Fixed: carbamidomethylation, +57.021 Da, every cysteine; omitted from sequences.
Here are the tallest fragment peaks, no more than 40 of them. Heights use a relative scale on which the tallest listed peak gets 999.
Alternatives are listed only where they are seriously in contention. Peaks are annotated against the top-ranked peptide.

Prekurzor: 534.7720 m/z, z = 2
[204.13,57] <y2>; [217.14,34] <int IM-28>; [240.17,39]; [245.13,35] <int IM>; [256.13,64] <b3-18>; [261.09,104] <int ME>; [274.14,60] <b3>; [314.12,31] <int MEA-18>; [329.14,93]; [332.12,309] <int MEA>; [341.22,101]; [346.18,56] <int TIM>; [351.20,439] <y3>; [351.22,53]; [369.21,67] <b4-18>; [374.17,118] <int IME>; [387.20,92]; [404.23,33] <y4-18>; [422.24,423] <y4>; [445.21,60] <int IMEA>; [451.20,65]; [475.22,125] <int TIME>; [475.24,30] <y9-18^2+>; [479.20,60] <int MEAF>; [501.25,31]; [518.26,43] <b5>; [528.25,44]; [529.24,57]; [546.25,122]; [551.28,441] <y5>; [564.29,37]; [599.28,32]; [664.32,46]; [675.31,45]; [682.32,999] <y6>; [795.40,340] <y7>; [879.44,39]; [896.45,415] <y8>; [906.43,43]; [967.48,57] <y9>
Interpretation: TATIMEAFGK (99%)
Modified residues: none
Mass error: -2.5 ppm
Explained intensity: 82%
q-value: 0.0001
Measured neutral mass: 1067.529 Da
Stretches of unproven order: G9-K10

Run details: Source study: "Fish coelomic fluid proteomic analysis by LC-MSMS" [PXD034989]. Proteins were digested with trypsin. Data acquired on timsTOF Pro.